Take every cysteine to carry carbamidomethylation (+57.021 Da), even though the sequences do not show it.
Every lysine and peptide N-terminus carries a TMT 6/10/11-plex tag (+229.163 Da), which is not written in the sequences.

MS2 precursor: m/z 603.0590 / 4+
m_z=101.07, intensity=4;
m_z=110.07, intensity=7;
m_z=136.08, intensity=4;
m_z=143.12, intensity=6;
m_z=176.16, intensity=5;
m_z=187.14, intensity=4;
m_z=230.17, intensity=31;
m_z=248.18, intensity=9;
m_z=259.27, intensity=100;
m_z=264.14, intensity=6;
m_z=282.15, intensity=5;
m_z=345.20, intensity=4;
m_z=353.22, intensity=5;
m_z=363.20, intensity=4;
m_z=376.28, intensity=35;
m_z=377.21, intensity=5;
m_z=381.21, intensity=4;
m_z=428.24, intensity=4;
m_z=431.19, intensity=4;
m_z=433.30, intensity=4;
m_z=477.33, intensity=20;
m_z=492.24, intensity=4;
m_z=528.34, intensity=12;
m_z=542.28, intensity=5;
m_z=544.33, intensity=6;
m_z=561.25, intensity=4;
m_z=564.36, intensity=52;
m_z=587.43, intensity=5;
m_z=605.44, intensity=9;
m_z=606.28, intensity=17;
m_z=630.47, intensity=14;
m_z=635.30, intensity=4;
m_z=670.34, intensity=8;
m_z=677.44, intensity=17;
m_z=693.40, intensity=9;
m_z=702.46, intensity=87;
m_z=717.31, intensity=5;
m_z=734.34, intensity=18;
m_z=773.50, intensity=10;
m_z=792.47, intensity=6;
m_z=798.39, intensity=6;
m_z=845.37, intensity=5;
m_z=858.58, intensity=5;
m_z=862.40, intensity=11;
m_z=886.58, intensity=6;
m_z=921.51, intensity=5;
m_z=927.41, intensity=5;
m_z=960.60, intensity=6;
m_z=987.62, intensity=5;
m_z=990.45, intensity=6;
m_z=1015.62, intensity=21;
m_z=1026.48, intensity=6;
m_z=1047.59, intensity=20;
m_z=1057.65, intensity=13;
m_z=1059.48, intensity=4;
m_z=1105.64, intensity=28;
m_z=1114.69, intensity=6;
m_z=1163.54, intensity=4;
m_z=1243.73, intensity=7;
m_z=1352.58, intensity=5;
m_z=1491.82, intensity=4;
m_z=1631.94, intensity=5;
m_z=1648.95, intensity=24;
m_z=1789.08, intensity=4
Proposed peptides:
  M(ox)DNQQQSQM(ox)PPSVISTK (99%)
Calculated monoisotopic mass: 2408.2081 Da | Error: -0.5 ppm | Bonds covered: 12 of 16 | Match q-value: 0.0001 | Species: Bacillus subtilis | Precursor neutral mass: 2408.207 Da | Stretches of unproven order: S7-M9, P11-V13
Ions assigned: [(376.28, "y1"), (477.33, "y2"), (564.36, "y3"), (677.44, "y4"), (960.60, "y7"), (1057.65, "y8"), (377.21, "b1"), (492.24, "b2"), (606.28, "b3"), (734.34, "b4"), (862.40, "b5"), (990.45, "b6"), (1352.58, "b9"), (428.24, "b2-CH4SO"), (542.28, "b3-CH4SO"), (670.34, "b4-CH4SO"), (717.31, "b4-NH3"), (798.39, "b5-CH4SO"), (845.37, "b5-NH3"), (1059.48, "b7-H2O"), (264.14, "int. PPS-H2O"), (282.15, "int. PPS"), (381.21, "int. PPSV"), (101.07, "imm(Q)"), (230.17, "intact tag")]
Probably mixed in: KDAIEVESTK/3 at m/z 603.03, with y4 693.40, b2 702.46, b3 773.50, y5 792.47, b4 886.58, y6 921.51, b5 1015.62, y8 1105.64, b6 1114.69, b7 1243.73

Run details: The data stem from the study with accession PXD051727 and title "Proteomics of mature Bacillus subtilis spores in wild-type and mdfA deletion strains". The origin of the sample is Bacillus subtilis PY79. Conditions of this sample: strain: PY79; material: mature spores; extract: high pH reversed-phase peptide fraction; fraction: 3. The digest was prepared with trypsin. Instrument | Orbitrap Fusion.